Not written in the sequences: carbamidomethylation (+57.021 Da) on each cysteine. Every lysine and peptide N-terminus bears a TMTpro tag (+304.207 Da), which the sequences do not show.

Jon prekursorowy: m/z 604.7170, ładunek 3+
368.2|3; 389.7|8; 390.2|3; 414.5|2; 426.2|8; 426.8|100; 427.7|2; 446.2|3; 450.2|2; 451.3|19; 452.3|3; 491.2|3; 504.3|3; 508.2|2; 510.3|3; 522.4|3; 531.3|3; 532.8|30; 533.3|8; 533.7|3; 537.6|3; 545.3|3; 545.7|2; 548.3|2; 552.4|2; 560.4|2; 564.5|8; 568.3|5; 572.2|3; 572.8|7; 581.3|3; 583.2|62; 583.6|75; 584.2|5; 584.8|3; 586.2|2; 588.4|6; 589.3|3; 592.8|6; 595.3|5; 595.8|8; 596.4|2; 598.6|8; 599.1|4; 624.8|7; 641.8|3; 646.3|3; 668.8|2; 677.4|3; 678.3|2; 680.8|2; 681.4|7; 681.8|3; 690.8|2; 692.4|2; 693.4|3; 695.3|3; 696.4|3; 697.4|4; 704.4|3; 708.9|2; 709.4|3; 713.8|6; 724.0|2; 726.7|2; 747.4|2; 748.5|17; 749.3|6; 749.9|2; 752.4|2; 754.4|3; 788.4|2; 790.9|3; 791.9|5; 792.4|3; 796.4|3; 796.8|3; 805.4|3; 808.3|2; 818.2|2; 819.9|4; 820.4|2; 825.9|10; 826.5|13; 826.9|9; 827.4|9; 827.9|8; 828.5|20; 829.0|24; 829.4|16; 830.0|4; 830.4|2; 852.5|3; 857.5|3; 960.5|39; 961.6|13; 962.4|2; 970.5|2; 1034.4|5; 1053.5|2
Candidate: KDPDALLK (prob. 95%)
Calculated mass: 1811.1338 Da
Bonds covered: 5 of 7
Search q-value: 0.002
Taxon: Homo sapiens
Precursor neutral mass: 1811.129 Da
Peaks accounted for: [(426.8, "b2^2+"), (960.5, "y6"), (532.8, "b4^2+"), (451.3, "y1"), (748.5, "y4"), (961.6, "y6 isotope"), (564.5, "y2"), (749.3, "y4 isotope"), (677.4, "y3"), (852.5, "b2"), (452.3, "y1 isotope")]

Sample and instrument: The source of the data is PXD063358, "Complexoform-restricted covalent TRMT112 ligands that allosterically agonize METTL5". The material is from Homo sapiens. Experimental condition: strain: Ramos; material: cells; extract: streptavidin enrichment of probe-labelled proteins (protein-directed ABPP); method: TMT multiplex, MS3, Orbitrap; multiplexed conditions: DMSO or competitors FWG-1A, FWG-1B, FWG-2A, FWG-2B (50 µM, 3 h) followed by alkyne probes FWG-3A, FWG-3B, FWG-4A, FWG-4B (10 µM, 1 h); fraction: 08. Peptides were generated by digestion with trypsin. Frag. method: CID. Fragment masses are of low resolution, good to about 0.5 m/z.